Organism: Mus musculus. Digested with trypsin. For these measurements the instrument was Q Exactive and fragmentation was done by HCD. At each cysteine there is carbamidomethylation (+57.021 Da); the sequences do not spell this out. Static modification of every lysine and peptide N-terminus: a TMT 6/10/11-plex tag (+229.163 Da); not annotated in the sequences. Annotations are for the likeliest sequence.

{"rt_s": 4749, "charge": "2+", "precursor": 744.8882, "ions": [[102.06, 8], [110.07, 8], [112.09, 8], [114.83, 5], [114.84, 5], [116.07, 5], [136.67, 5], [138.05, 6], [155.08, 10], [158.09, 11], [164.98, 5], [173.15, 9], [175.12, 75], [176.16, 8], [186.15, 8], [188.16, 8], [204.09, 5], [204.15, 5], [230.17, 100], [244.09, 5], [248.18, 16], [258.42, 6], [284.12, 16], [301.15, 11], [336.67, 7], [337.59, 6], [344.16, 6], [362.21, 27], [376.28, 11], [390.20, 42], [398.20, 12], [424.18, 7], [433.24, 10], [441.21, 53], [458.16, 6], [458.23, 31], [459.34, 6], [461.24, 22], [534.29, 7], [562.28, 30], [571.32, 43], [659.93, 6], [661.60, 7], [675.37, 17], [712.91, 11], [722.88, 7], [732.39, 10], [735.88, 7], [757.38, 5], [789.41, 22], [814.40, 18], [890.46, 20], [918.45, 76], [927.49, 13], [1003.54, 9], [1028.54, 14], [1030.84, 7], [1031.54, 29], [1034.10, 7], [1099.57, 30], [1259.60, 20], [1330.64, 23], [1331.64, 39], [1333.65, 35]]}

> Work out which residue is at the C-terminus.
Arginine, symbol R.

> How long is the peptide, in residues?
Residue count: 12.

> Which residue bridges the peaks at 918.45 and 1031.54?
The spacing comes out at 113.09. That corresponds to leucine or isoleucine (L/I), residue mass 113.08.

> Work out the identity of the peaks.
y1 +R: 175.12
y4 +PGE: 458.23
y5 +L: 571.32
y7 +GE: 757.38
y8 +G: 814.40
y9 +L: 927.49
y10 +T: 1028.54
y11 +A: 1099.57
b1 +C: 390.20
b2 +A: 461.24
b3 +T: 562.28
b4 +L: 675.37
b5 +G: 732.39
b6 +G: 789.41
b7 +E: 918.45
b8 +L: 1031.54
y1-NH3: 158.09
y3-NH3: 344.16
y4-NH3: 441.21
a1: 362.21
a2: 433.24
a3: 534.29
a7: 890.46
a8: 1003.54
precursor-H2O^2: 735.88
int(PG): 155.08
int(GGE): 244.09
int(PGE): 284.12
imm(E): 102.06
imm(R-NH3): 112.09
tag ion: 230.17

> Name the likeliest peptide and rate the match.
1. CATLGGELPGER - almost certain, 99%

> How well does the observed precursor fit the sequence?
+0.9 ppm, based on a calculated m/z of 744.8875.